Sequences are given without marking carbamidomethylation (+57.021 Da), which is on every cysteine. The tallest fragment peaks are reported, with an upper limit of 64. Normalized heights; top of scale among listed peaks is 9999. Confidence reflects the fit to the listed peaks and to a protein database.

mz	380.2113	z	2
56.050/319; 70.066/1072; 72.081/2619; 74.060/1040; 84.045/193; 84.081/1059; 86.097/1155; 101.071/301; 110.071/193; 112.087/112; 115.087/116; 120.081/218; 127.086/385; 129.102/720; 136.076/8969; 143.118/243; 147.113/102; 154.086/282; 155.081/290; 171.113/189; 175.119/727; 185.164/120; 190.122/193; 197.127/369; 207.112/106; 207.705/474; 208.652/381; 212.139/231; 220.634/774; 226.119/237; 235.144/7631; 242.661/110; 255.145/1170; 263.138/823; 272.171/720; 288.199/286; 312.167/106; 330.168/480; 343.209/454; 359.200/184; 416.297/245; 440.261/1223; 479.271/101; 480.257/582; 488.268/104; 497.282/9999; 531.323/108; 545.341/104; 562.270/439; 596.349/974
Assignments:
175.119 y1 +R
272.171 y2 +P
343.209 y3 +A
440.261 y4 +P
220.634 y4²⁺
497.282 y5 +G
596.349 y6 +V
263.138 b2 +YV
255.145 y2-NH3
480.257 y5-NH3
235.144 a2
127.086 int GP-CO
155.081 int GP
226.119 int GPA
70.066 imm. P
72.081 imm. V
112.087 imm. R-NH3
136.076 imm. Y
Match: YVGPAPR - 0.99
Modifications: none
Molecular formula: C35H54N10O9
Monoisotopic mass: 758.4075 Da
Intensity explained: 79%
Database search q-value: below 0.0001
Protein match: citrate synthase (unknown stereospecificity) (RAM_43385, A0A9R0UDN2)
Position in protein: 362-368
Taxon: Amycolatopsis mediterranei
Order not shown by the fragments: none

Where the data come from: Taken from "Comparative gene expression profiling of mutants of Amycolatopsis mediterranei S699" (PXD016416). The analysed material came from Amycolatopsis mediterranei S699. Recorded for this sample: material: cells. Protease used: trypsin. Note that the instrument was Q Exactive.